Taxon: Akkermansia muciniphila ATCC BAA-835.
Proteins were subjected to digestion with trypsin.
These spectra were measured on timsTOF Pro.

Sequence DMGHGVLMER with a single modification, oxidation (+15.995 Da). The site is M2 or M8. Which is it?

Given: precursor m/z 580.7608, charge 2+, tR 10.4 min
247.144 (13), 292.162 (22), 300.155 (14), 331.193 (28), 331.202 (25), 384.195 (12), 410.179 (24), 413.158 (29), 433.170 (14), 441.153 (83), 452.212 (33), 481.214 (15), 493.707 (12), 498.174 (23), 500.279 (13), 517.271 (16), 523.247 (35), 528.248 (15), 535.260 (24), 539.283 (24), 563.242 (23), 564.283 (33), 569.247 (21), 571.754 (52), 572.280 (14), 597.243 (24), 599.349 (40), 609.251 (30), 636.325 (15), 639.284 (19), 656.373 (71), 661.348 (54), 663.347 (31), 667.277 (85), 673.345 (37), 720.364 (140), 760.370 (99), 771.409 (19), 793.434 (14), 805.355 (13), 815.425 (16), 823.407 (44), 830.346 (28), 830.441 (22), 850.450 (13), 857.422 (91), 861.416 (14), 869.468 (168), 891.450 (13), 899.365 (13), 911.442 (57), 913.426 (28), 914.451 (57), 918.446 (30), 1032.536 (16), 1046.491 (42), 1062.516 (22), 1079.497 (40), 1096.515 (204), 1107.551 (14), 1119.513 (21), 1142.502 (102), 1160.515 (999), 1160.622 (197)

M8, not M2, is consistent with b4+ at 441.153, y6+ at 720.364 and y7+ at 857.422. The site is M8, and the peptide is written DMGHGVLM(ox)ER.

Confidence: very high, 99%
Annotated peaks:
413.16: a4+
441.15: b4+
493.71: b9++
498.17: b5+
500.28: y4-CH4SO+
523.25: y9++
564.28: y4+
569.25: a6+
571.75: precursor-H2O++
597.24: b6+
599.35: y5-CH4SO+
656.37: y6-CH4SO+
663.35: y5+
720.36: y6+
850.45: y8-CH4SO+
857.42: y7+
914.45: y8+
1160.52: precursor+
Likely interfering peptide: KYPVLNDPSK, 2+, precursor 580.82. Ions: b2+ 292.16, y6+ 673.35, b7+ 830.44, y8+ 869.47, y9+ 1032.54